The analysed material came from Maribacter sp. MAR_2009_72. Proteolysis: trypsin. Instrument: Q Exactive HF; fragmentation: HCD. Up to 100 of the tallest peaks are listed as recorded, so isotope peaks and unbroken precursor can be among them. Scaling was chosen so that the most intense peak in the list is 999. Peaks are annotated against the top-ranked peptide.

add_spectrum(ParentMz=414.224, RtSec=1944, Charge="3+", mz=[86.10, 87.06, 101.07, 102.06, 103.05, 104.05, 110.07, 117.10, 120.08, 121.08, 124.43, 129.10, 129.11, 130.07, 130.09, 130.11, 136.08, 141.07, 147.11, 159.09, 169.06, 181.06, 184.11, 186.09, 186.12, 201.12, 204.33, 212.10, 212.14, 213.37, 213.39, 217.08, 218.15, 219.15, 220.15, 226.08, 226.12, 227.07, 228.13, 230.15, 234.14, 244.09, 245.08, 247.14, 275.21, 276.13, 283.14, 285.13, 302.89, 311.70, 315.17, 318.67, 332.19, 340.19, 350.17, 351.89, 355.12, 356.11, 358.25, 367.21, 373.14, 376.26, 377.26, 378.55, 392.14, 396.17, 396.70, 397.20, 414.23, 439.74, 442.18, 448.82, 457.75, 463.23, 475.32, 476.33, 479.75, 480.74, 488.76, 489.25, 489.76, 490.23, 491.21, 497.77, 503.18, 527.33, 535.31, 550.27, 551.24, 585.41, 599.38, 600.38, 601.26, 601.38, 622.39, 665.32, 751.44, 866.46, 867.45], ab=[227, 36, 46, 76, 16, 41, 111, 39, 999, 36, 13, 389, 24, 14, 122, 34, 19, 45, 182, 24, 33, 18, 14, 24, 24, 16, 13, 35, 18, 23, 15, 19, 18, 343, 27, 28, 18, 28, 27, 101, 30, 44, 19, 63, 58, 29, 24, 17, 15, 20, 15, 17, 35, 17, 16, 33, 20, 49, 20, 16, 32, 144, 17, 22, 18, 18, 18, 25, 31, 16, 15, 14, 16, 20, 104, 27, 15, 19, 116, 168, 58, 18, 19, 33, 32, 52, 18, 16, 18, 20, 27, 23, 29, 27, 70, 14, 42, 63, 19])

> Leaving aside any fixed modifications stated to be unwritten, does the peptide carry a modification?
Modifications to report: none.

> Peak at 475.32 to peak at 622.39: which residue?
The residue mass of phenylalanine (F) is 147.07, which matches the gap of 147.07.

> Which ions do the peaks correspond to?
m/z 147.11: y1 +K
m/z 275.21: y2 +K
m/z 376.26: y3 +T
m/z 475.32: y4 +V
m/z 622.39: y5 +F
m/z 311.70: y5 2+
m/z 751.44: y6 +E
m/z 866.46: y7 +D
m/z 497.77: y8 2+ +Q
m/z 247.14: b2 +FV
m/z 490.23: b4 +QD
m/z 129.10: y1-H2O
m/z 130.09: y1-NH3
m/z 358.25: y3-H2O
m/z 367.21: y6-H2O 2+
m/z 488.76: y8-H2O 2+
m/z 489.25: y8-NH3 2+
m/z 601.26: b5-H2O
m/z 219.15: a2
m/z 201.12: internal VT
m/z 212.14: internal TK-H2O
m/z 217.08: internal DE-CO
m/z 227.07: internal DE-H2O
m/z 228.13: internal VQ
m/z 230.15: internal TK
m/z 244.09: internal QD
m/z 245.08: internal DE
m/z 373.14: internal QDE
m/z 392.14: internal DEF
m/z 491.21: internal DEFV
m/z 101.07: Imm-Q
m/z 102.06: Imm-E
m/z 120.08: Imm-F
m/z 121.08: Imm-F isotope
m/z 220.15: a2 isotope
m/z 476.33: y4 isotope
m/z 489.76: y8-NH3 2+ isotope

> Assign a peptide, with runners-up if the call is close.
FVQDEFVTKK
Chance of being right: 99%
Alternative assignments: none found

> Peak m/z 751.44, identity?
That's y6 at m/z 751.44, in other words the last 6 residues (EFVTKK), charge 1+.

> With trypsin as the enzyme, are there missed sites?
No cut occurred after K9, so the count is 1.